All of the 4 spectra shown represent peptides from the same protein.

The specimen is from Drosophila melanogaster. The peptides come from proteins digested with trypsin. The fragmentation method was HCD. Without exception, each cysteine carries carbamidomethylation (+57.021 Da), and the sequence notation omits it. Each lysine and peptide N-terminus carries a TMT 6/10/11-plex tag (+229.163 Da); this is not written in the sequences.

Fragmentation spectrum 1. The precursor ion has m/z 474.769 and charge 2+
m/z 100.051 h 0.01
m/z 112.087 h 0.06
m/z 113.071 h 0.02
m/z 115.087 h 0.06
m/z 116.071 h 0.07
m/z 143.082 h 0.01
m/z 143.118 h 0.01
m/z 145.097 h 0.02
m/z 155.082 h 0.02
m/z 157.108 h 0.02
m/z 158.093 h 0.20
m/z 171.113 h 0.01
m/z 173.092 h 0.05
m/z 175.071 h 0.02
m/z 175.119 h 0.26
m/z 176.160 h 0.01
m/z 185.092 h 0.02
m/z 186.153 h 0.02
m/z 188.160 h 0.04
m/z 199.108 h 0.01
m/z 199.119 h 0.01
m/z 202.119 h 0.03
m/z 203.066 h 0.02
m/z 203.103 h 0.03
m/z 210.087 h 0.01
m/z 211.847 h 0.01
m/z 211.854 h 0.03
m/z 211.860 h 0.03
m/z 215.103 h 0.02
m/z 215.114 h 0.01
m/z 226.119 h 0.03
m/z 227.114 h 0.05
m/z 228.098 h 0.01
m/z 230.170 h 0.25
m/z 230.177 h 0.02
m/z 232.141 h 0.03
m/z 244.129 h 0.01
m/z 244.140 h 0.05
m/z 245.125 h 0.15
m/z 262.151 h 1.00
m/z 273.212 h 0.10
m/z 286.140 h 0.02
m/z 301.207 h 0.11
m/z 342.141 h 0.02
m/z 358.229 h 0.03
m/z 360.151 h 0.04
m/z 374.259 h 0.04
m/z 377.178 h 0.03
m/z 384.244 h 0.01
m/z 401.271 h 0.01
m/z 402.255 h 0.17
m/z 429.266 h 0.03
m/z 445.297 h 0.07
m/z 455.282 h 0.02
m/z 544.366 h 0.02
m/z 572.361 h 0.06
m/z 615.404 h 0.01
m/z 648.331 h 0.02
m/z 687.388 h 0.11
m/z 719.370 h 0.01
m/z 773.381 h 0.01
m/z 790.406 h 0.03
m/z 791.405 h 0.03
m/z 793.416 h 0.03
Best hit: ATAVDSR (prob. 0.99)
Peak annotations: y1 (175.119), y2 (262.151), y3 (377.178), y6 (648.331), b1 (301.207), b2 (402.255), b4 (572.361), b5 (687.388), y1-18 (157.108), y1-17 (158.093), y2-18 (244.140), y2-17 (245.125), y3-17 (360.151), b2-18 (384.244), b3-18 (455.282), a1 (273.212), a2 (374.259), a3 (445.297), a4 (544.366), int AV-28 (143.118), int TA-28 (145.097), int TA-18 (155.082), int AV (171.113), int TA (173.092), int DS-28 (175.071), int DS (203.066), int VD (215.103), int AVD (286.140), imm R-17 (112.087), whole tag (230.170)

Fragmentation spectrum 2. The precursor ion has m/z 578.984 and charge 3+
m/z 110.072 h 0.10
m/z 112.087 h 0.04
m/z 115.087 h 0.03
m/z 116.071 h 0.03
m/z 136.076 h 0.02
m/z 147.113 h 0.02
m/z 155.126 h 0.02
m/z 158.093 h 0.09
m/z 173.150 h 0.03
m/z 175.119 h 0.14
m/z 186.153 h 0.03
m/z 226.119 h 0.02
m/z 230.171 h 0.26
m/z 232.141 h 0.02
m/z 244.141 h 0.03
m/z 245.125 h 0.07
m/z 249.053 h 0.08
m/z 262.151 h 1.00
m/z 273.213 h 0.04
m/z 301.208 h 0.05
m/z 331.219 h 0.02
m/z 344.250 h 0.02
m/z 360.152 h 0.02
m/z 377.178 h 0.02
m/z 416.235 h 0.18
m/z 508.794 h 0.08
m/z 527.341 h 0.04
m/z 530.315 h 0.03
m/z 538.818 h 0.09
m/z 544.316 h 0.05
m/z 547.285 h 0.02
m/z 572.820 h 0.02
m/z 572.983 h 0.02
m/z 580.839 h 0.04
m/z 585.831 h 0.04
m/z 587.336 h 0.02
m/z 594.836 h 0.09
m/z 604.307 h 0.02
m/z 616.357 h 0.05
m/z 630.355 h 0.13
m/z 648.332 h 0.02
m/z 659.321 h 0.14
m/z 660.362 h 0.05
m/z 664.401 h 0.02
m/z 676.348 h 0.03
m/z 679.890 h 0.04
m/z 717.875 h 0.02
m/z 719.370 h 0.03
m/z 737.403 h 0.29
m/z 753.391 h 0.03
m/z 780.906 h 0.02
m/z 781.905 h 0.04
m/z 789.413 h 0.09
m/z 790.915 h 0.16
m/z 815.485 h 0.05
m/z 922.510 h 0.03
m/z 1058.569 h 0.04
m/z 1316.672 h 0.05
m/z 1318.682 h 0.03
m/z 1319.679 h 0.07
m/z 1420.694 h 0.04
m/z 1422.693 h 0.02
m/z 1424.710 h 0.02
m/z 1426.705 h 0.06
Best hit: ADQDKATAVDSR (prob. 0.99)
Peak annotations: y1 (175.119), y2 (262.151), y3 (377.178), y5 (547.285), y6 (648.332), y7 (719.370), y8^2 (538.818), y10^2 (660.362), y11^2 (717.875), b1 (301.208), b2 (416.235), b4 (659.321), b5^2 (508.794), b6^2 (544.316), b7^2 (594.836), b8^2 (630.355), b9^2 (679.890), b10^2 (737.403), y1-17 (158.093), y2-18 (244.141), y2-17 (245.125), y3-17 (360.152), b7-18^2 (585.831), a1 (273.213), parent-18^3 (572.983), imm R-17 (112.087), whole tag (230.171)

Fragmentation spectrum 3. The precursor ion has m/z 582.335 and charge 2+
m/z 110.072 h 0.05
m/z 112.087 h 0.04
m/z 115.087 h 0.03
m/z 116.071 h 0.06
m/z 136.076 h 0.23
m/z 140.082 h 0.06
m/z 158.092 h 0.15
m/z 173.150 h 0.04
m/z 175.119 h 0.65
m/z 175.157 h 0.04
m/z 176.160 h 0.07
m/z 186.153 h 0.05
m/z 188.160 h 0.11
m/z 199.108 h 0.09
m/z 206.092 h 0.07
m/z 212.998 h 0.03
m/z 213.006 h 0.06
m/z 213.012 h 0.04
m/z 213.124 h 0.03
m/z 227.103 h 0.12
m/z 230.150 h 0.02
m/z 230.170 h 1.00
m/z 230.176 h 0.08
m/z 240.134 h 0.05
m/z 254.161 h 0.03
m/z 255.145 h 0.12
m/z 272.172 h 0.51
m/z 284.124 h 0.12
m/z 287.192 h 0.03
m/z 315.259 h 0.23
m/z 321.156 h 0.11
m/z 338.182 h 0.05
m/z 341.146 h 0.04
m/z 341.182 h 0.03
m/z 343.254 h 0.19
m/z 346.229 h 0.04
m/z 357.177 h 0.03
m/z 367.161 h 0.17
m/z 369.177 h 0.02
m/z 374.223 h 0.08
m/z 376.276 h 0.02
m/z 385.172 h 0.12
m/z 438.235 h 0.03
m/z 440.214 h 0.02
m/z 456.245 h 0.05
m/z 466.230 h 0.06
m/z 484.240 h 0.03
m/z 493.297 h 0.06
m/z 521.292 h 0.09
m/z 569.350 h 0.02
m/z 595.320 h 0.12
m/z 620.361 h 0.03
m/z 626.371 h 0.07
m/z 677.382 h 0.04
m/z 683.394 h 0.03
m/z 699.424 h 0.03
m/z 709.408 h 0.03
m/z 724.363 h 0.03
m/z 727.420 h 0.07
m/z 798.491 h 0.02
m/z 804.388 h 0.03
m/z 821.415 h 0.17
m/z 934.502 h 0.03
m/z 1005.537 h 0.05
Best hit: LPEGTVYR (prob. 0.99)
Peak annotations: y1 (175.119), y2 (338.182), y5 (595.320), y6 (724.363), y7 (821.415), b1 (343.254), b3 (569.350), b4 (626.371), b5 (727.420), y1-17 (158.092), y2-17 (321.156), y7-17 (804.388), b5-18 (709.408), a1 (315.259), a5 (699.424), int PEG (284.124), int PEGT (385.172), int PEGTV (484.240), imm R-17 (112.087), imm Y (136.076), whole tag (230.170)

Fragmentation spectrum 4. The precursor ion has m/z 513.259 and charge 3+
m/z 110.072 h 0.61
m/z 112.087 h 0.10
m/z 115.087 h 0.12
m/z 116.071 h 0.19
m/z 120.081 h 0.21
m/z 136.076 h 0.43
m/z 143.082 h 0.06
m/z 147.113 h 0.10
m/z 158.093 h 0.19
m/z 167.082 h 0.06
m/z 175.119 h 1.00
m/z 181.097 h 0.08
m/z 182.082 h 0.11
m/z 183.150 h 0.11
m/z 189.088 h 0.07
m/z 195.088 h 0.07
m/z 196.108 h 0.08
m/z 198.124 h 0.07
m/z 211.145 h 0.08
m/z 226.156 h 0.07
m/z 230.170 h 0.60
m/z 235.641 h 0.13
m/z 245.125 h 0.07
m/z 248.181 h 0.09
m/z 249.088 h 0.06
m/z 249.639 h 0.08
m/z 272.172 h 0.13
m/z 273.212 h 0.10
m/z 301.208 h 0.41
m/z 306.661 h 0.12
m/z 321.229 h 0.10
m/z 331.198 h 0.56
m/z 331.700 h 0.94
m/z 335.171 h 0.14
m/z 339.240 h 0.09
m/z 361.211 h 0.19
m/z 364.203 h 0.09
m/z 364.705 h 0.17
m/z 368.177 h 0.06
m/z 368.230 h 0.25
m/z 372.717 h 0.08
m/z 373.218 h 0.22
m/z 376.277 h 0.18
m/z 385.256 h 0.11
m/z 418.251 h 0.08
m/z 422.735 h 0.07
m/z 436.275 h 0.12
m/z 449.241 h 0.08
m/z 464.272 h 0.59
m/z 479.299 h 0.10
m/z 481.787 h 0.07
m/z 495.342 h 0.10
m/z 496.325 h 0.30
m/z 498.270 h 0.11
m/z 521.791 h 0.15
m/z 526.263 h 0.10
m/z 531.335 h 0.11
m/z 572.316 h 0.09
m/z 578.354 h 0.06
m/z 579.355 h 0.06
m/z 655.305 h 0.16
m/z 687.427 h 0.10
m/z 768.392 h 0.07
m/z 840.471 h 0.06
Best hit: MHNGTIEYTSR (prob. 0.99)
Peak annotations: y1 (175.119), y4 (526.263), y5 (655.305), y6 (768.392), b1 (361.211), b2 (498.270), b2^2 (249.639), b3^2 (306.661), b4^2 (335.171), y1-17 (158.093), y2-17 (245.125), imm H (110.072), imm R-17 (112.087), imm Y (136.076), whole tag (230.170)

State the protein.
Nucleosomal histone kinase 1 (ball, Q7KRY6).

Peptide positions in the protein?
LPEGTVYR (155-162), MHNGTIEYTSR (224-234), ADQDKATAVDSR (536-547), ATAVDSR (541-547).

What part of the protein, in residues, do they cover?
In residues: 31 of 599, or 5%.